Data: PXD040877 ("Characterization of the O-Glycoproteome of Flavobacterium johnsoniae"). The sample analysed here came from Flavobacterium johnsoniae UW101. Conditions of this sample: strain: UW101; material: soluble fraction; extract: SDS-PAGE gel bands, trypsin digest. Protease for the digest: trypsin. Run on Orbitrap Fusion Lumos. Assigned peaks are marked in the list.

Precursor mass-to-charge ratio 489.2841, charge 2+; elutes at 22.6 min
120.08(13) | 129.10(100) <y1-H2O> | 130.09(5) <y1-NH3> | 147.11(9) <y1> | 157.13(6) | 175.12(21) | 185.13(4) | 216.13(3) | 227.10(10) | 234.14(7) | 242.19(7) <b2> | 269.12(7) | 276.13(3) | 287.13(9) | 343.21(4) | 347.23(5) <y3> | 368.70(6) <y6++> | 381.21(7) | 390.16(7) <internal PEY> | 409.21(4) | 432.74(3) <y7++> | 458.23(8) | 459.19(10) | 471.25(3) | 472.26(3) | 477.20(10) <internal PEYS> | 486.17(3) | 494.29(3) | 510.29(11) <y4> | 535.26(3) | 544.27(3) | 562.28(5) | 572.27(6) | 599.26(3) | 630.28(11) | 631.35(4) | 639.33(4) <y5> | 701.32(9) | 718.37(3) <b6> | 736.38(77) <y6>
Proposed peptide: LKPEYSIK (confidence 99%)
PTMs: none | Chemical formula: C46H76N10O13 | Monoisotopic mass: 976.5593 Da | Mass error: -5.8 ppm | Bond coverage: 7 of 7 | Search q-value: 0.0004 | Source protein: Hypothetical lipoprotein (Fjoh_4995, A5F9X6) | Location: 50-57 | Species: Flavobacterium johnsoniae | Measured neutral mass: 976.554 Da | Residues the ladder does not order: none